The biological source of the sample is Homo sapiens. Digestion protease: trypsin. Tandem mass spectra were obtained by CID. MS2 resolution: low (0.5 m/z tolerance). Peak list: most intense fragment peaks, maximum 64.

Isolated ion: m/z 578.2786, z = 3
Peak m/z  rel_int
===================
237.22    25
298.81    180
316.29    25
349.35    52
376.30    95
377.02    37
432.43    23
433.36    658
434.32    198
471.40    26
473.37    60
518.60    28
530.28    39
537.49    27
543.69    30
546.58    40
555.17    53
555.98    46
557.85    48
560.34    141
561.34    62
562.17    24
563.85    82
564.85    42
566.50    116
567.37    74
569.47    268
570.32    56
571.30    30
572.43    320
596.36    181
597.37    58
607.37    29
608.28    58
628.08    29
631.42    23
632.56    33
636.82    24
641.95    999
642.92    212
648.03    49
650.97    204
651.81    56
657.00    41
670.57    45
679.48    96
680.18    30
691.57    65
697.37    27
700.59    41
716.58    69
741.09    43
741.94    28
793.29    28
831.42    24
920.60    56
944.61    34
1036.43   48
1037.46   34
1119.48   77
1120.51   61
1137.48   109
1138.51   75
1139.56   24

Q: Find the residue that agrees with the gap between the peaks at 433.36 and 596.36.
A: Observed difference: 163.00. Matching residue: tyrosine (Y). Residue mass: 163.06.

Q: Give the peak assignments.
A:
y1	376.30
y2	433.36
y3	596.36
y3^2+	298.81
y4	697.37
y9^2+	563.85
y11^2+	657.00
y12^2+	700.59
b6	607.37
b11	1036.43
b12	1137.48
b12^2+	569.47
b13^2+	650.97
b12-18^2+	560.34
b13-18^2+	641.95
b14^2+ or y4-18	679.48
prec-18^3+	572.43
y2 iso1	434.32
y3 iso1	597.37
b11 iso1	1037.46
b12 iso1	1138.51

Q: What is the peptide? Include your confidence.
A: FSVSGEGEGDATYGK(+229.16) (confident)

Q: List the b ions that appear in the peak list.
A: b6, b11, b12 and b13.